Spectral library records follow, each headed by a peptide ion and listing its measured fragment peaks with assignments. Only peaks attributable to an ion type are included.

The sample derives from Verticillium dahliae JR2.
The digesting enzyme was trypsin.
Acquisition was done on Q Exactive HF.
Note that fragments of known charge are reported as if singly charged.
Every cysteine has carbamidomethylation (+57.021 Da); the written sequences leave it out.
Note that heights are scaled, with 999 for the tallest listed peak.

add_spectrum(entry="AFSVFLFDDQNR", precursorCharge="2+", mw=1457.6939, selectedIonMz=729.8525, mz=[120.081, 159.112, 175.119, 187.107, 191.118, 217.097, 219.113, 233.166, 235.108, 247.144, 261.159, 288.135, 289.162, 306.147, 316.165, 334.176, 387.204, 417.219, 532.249, 647.275, 794.344, 890.402, 907.427, 1054.493, 1240.598], intensity=[410, 109, 38, 54, 291, 29, 303, 48, 28, 35, 44, 510, 30, 201, 49, 122, 176, 187, 185, 248, 618, 31, 611, 999, 303], ion=["immonium F", "internal-SV-CO", "y1", "internal-SV", "a2", "internal-FS-H2O", "b2", "internal-FL-CO", "internal-FS", "internal-VF", "internal-FL", "b3-H2O", "y2", "b3", "internal-FSV-H2O", "internal-FSV", "b4-H2O", "y3", "y4", "y5", "y6", "y7-NH3", "y7", "y8", "y10"])
How sure: near certain, 99%

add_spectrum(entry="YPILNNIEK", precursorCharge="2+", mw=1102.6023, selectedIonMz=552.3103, mz=[84.045, 84.081, 86.097, 102.055, 129.102, 130.086, 136.076, 147.113, 183.149, 199.181, 211.144, 227.176, 228.134, 229.094, 233.129, 258.144, 261.124, 276.155, 324.229, 342.177, 374.207, 389.237, 455.263, 503.283, 617.326, 715.373, 730.410, 843.492, 940.548], intensity=[40, 248, 797, 33, 391, 151, 999, 197, 584, 99, 287, 27, 43, 61, 277, 117, 228, 143, 34, 160, 42, 31, 97, 29, 264, 28, 795, 491, 679], ion=["immonium E-H2O", "immonium K-NH3", "immonium L/I", "immonium E", "y1-H2O", "y1-NH3", "immonium Y", "y1", "internal-PI-CO", "internal-IL-CO", "internal-PI", "internal-IL", "internal-LN", "internal-NN", "a2", "y2-H2O", "b2", "y2", "internal-PIL", "internal-LNN", "b3", "y3", "internal-ILNN", "y4", "y5", "b6", "y6", "y7", "y8"])
How sure: near certain, 99%

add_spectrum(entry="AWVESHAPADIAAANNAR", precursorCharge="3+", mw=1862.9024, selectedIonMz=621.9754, mz=[143.081, 159.091, 175.119, 187.071, 230.129, 246.156, 258.122, 284.124, 296.135, 425.177, 457.217, 545.280, 616.317, 687.354, 692.319, 710.324, 753.364, 781.364, 915.463, 1064.483, 1083.554, 1606.789], intensity=[81, 140, 176, 115, 218, 422, 382, 60, 65, 81, 51, 637, 999, 799, 34, 84, 35, 300, 65, 859, 383, 48], ion=["internal-AA", "immonium W", "y1", "internal-AD", "a2", "y2", "b2", "internal-PAD", "internal-SHA", "internal-ESHA", "y4-NH3", "y5", "y6", "y7", "b6-H2O", "b6", "a7", "b7", "y9", "b10", "y11", "y16"])
How sure: near certain, 99%

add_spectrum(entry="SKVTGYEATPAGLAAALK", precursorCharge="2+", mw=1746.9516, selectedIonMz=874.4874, mz=[129.103, 130.087, 136.076, 147.113, 198.124, 201.124, 216.135, 256.166, 260.197, 297.192, 315.203, 327.204, 331.234, 339.204, 398.241, 402.270, 410.241, 416.250, 451.184, 473.308, 481.278, 608.344, 636.338, 643.415, 765.372, 811.505, 836.414, 912.552, 919.453, 937.467, 983.591, 1112.633, 1162.574, 1275.661, 1275.690, 1332.717, 1346.697, 1416.737, 1433.761, 1532.833], intensity=[413, 71, 83, 117, 56, 52, 460, 215, 155, 294, 435, 52, 113, 86, 54, 128, 61, 134, 42, 144, 94, 55, 158, 131, 91, 999, 114, 279, 71, 195, 504, 479, 79, 70, 344, 621, 120, 58, 837, 246], ion=["y1-H2O", "y1-NH3", "immonium Y", "y1", "b2-H2O", "internal-VT", "b2", "internal-LAA", "y2", "b3-H2O", "b3", "internal-LAAA", "y3", "internal-PAGL", "b4-H2O", "y4", "internal-PAGLA", "b4", "internal-TGYE", "y5", "internal-PAGLAA", "a6", "b6", "y7", "b7", "y9", "b8", "y10", "b9-H2O", "b9", "y11", "y12", "b12", "b13", "y13", "y14", "b14", "y15-NH3", "y15", "y16"])
How sure: near certain, 99%